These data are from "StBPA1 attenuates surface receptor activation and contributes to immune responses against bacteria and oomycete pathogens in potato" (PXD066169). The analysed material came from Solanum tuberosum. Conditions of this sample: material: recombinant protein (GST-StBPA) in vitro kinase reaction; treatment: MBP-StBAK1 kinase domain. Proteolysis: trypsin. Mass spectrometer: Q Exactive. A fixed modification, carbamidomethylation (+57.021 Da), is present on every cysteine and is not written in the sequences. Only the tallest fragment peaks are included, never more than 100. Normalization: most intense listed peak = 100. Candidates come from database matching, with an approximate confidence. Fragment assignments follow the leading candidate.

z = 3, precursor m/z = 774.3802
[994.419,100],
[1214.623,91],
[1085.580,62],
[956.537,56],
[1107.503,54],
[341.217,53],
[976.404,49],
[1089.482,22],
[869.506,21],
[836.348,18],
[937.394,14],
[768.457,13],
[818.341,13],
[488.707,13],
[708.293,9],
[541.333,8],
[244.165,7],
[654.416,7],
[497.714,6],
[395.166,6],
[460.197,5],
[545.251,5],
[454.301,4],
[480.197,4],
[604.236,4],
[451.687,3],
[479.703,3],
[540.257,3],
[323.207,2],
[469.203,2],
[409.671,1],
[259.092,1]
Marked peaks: 244.17: y2 | 341.22: y3 | 454.30: y4 | 541.33: y5 | 654.42: y6 | 768.46: y7 | 869.51: y8 | 956.54: y9 | 1085.58: y10 | 1214.62: y11 | 395.17: b3 | 708.29: b6 | 836.35: b7 | 937.39: b8 | 469.20: b8(2+) | 994.42: b9 | 497.71: b9(2+) | 1107.50: b10 | 323.21: y3-H2O | 604.24: b5-NH3 | 818.34: b7-H2O | 409.67: b7-H2O(2+) | 460.20: b8-H2O(2+) | 976.40: b9-H2O | 488.71: b9-H2O(2+) | 1089.48: b10-H2O | 545.25: b10-H2O(2+) | 259.09: int. EE
Candidate: QEHPESQTGIEESTNLSLPPK (secure)
Calculated monoisotopic mass: 2320.1183 Da | Precursor mass error: +0.2 ppm | Backbone bonds with an ion: 15 of 20 | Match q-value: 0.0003 | Protein: Nucleic acid binding protein (LOC102601596, M1CKN2) | Location: 319-339 | Order taken from the database: Q1-H3, P4-S6, P20-K21